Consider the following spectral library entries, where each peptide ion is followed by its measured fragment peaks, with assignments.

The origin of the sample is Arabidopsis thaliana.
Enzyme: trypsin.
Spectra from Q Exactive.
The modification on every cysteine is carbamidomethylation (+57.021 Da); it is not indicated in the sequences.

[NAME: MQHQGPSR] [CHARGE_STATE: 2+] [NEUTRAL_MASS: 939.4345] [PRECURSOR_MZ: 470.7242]
> 70.066,27 Imm-P
> 84.081,40
> 104.053,68 Imm-M
> 110.072,100 Imm-H
> 112.087,12 Imm-R-NH3
> 129.103,48
> 147.112,3
> 149.075,27
> 155.092,15
> 175.119,29 y1
> 221.105,3
> 243.080,9 b2-NH3
> 249.098,16
> 266.124,12 int(QH)
> 283.924,15
> 301.866,4
> 301.930,4
> 323.657,4
> 324.801,3
> 335.887,5
> 341.175,34 y6 2+
> 354.794,5
> 355.792,7
> 356.776,18
> 359.206,3 y3
> 376.784,5
> 377.841,4
> 377.913,30
> 379.151,3 b3-H2O
> 393.853,3
> 395.851,5
> 396.199,11 y7-H2O 2+
> 396.693,9 y7-NH3 2+
> 397.166,6 b3
> 416.225,63 y4
> 430.857,3
> 527.259,13 y5-NH3
> 544.284,43 y5
> 681.344,48 y6
> 809.394,5 y7
Confidence in the match: secure

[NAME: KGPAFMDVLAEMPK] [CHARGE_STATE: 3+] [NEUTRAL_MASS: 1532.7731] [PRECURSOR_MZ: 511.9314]
> 120.081,79 Imm-F
> 129.102,32 y1-H2O
> 130.086,6 y1-NH3
> 136.076,21
> 147.113,19 y1
> 157.133,6 int(LA-CO)
> 169.097,3 b2-NH3
> 173.128,5
> 175.119,16
> 185.128,10 int(LA)
> 185.164,2
> 187.108,6
> 201.087,12 int(AE)
> 207.113,6
> 226.120,6 int(GPA)
> 226.154,18 y2-H2O
> 244.165,100 y2
> 249.123,28
> 277.118,6
> 314.171,14 int(LAE)
> 316.165,3 int(PAF)
> 345.193,6
> 373.186,5 int(GPAF)
> 375.206,17 y3
> 387.270,9
> 473.289,2 a5
> 501.280,22 b5
> 502.292,10
> 504.245,9 y4
> 562.233,6 int(PAFMD)
> 575.287,37 y5
> 632.327,6 b6
> 649.365,22
> 676.418,9
> 688.370,16 y6
> 747.351,41 b7
> 748.445,7
> 818.415,3
> 823.485,11
> 846.415,11 b8
Confidence in the match: secure